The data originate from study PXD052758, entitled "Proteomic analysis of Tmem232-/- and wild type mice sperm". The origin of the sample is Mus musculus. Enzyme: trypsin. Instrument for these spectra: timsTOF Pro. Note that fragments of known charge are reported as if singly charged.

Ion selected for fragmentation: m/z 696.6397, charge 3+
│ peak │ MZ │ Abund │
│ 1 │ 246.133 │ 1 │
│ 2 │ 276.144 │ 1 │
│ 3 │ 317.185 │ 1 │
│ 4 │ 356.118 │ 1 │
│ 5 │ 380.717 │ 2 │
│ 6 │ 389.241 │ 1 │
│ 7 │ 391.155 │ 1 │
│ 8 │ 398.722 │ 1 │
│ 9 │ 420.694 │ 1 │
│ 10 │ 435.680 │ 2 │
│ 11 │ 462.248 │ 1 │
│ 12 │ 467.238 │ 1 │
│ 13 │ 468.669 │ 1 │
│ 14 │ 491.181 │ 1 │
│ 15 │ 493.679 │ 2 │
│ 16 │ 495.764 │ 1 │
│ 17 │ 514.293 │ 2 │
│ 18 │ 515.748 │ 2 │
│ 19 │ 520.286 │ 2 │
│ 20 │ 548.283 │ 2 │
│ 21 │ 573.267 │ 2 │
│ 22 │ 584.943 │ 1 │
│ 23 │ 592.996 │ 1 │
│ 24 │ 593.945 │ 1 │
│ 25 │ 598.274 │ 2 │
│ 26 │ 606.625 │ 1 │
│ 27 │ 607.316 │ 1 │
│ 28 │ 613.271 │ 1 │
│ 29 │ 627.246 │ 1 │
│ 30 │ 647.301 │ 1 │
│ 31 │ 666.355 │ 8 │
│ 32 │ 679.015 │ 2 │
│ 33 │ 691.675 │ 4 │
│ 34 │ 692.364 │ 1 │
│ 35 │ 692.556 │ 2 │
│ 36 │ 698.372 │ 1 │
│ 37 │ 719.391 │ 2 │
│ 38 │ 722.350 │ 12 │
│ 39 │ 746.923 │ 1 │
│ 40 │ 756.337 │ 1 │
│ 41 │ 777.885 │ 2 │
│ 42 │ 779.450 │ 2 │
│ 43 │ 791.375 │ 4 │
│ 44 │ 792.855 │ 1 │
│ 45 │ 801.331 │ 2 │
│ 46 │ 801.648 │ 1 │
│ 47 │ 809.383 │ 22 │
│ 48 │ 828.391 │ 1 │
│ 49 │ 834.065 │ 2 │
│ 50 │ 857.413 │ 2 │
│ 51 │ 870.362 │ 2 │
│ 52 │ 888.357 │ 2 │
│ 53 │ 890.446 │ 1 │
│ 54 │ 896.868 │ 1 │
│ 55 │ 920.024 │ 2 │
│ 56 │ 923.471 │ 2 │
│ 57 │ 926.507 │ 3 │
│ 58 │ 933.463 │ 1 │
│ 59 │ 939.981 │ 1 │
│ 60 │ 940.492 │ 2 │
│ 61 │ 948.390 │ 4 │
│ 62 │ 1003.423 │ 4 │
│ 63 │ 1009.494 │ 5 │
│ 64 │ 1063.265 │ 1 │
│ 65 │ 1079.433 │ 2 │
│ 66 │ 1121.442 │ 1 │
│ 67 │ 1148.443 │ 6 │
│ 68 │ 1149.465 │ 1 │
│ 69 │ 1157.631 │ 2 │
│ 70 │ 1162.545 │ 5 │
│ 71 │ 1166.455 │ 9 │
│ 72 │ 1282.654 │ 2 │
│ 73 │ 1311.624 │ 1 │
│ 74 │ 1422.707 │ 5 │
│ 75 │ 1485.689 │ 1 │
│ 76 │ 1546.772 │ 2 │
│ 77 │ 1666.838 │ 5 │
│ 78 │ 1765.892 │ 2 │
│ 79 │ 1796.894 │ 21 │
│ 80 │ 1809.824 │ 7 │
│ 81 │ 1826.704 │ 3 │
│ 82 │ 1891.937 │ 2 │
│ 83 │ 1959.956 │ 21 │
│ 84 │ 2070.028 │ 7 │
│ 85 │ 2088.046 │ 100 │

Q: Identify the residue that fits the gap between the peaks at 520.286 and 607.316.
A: The gap is 87.030, which matches serine (S), residue mass 87.032.

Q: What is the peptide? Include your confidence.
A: YDPGHSFSGMSLSDSMTLR
Reliability: near certain, 99%

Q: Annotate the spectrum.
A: 520.286 = y4, 607.316 = y5, 613.271 = internal PGHSFS, 722.350 = y6, 791.375 = y7-H2O, 809.383 = y7, 828.391 = y15^2+, 948.390 = b9, 1009.494 = y9, 1079.433 = b10, 1148.443 = b11-H2O, 1166.455 = b11, 1809.824 = y17

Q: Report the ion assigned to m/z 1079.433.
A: The ion b10 gives the peak at m/z 1079.433; it corresponds to the first 10 residues (YDPGHSFSGM), charge 1+.

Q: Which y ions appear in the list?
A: y4, y5, y6, y7, y9, y15 and y17.

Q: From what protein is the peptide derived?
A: Crystallin beta-gamma domain containing 1 (Crybg1, A0A0G2JG52), residues 1338 to 1356.